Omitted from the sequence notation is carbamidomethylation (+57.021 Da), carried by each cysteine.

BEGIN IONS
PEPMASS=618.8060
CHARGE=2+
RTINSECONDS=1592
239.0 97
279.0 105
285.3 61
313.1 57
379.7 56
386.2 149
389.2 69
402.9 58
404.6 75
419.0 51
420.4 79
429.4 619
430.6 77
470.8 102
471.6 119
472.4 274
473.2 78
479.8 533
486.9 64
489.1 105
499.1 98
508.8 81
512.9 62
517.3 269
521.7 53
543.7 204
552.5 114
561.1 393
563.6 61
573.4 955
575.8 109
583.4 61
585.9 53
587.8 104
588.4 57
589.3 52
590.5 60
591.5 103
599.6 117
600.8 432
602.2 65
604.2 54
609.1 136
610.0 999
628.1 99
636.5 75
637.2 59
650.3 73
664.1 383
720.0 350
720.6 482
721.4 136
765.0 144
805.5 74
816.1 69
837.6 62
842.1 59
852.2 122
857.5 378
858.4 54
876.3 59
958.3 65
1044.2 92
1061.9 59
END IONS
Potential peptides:
1. DYTHFTSPIR (99%)
Molecular formula: C56H81N15O17 | Error: +3.2 ppm | Bond coverage: 7 of 9 | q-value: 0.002 | Taxon: Trichococcus patagoniensis | Residues whose order the peaks leave open: P8-R10
Fragment ions: prec-H2O++ 610.0; y5 573.4; y7++ 429.4; y8++ 479.8; y6 720.6; y9++ 561.1; b5 664.1; y7 857.5; y4 472.4; b4 517.3; b7 852.2; y9-H2O++ 552.5; a4 489.1; b2 279.0; y8-H2O++ 470.8; b4-H2O 499.1; y4 isotope 473.2; y8 958.3; y7 isotope 858.4

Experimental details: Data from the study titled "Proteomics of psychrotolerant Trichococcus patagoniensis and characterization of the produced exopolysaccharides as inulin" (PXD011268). The sample is from Trichococcus patagoniensis. Recorded for this sample: strain: DSM 18806T; material: cells; treatment: growth at 0 °C; extract: French press lysate, in-gel tryptic digest; fraction: gel slice a. Proteins were cut into peptides with trypsin. Run on LTQ Orbitrap, fragmented with CID. MS2 resolution: low (0.5 m/z tolerance).